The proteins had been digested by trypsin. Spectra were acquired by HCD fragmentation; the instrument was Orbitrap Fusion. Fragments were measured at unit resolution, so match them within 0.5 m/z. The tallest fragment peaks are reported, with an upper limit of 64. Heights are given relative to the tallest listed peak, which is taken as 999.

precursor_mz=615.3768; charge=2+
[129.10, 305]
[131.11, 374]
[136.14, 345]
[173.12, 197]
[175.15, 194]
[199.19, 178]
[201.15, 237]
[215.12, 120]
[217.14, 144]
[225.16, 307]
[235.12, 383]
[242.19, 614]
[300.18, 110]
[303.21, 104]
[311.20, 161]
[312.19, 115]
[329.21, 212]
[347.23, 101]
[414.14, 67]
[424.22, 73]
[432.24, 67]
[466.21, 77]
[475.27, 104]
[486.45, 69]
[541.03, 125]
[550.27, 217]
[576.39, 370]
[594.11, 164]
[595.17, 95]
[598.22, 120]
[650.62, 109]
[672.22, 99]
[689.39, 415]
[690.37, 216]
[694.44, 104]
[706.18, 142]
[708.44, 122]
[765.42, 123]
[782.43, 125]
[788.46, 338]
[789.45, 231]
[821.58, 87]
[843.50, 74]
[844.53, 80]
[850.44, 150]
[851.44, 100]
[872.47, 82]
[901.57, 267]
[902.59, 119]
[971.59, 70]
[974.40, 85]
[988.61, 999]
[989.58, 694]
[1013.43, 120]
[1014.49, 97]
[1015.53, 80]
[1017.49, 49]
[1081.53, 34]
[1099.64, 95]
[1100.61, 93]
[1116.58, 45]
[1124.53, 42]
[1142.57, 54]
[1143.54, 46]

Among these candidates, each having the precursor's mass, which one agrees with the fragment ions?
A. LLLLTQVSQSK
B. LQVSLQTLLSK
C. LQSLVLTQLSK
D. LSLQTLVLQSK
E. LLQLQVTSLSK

Answer C: LQSLVLTQLSK. Count the b and y ions that match: 1 for A, 6 for B, 11 for C, 4 for D and 2 for E.

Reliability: 0.99
Fragment annotation: 129.10 -> y(1)-H2O+, 217.14 -> y(2)-NH3+, 225.16 -> b(2)-NH3+, 242.19 -> b(2)+, 311.20 -> b(3)-H2O+, 329.21 -> b(3)+, 347.23 -> y(3)+, 414.14 -> a(4)+, 424.22 -> b(4)-H2O+, 475.27 -> y(4)+, 576.39 -> y(5)+, 689.39 -> y(6)+, 690.37 -> y(6)+ 13C, 788.46 -> y(7)+, 901.57 -> y(8)+, 902.59 -> y(8)+ 13C, 971.59 -> y(9)-NH3+, 988.61 -> y(9)+, 989.58 -> y(9)+ 13C, 1099.64 -> y(10)-NH3+, 1116.58 -> y(10)+